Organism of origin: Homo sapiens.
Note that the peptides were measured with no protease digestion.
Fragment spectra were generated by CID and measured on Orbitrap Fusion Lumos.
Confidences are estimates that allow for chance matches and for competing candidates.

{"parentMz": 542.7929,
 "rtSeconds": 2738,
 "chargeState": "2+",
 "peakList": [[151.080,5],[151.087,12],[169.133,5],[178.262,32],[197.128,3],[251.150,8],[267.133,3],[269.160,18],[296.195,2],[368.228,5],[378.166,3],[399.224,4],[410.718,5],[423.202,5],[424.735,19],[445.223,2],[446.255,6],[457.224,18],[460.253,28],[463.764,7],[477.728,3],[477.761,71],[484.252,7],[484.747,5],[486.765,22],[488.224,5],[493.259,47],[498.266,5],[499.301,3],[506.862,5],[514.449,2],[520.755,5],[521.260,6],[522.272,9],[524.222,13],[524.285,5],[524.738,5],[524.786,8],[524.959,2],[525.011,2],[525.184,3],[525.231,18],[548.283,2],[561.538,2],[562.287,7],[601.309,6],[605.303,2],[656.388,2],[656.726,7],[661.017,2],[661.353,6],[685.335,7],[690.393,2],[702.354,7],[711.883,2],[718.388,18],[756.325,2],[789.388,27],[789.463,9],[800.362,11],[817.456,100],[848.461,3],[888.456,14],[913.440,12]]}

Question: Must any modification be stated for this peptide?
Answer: No.

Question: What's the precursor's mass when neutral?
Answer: By the relation M = (m/z − 1.00728) × 2, M is 1083.571 Da.

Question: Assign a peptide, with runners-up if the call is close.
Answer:
1) VPVSTINHAF	confident, 99%

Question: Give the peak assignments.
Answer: 169.13 -> a2, 197.13 -> b2, 296.20 -> b3, 424.74 -> b8(2+), 460.25 -> b9(2+), 484.25 -> y9-H2O(2+), 484.75 -> y9-NH3(2+), 488.22 -> y4, 493.26 -> y9(2+), 601.31 -> y5, 685.34 -> y6-NH3, 702.35 -> y6, 789.39 -> y7, 848.46 -> b8, 888.46 -> y8
Probably mixed in: AVLDYVM[Oxidation]TR (2+, m/z 542.28): 399.22 -> b4, 423.20 -> y3, 522.27 -> y4, 562.29 -> b5, 661.35 -> b6, 800.36 -> y6, 913.44 -> y7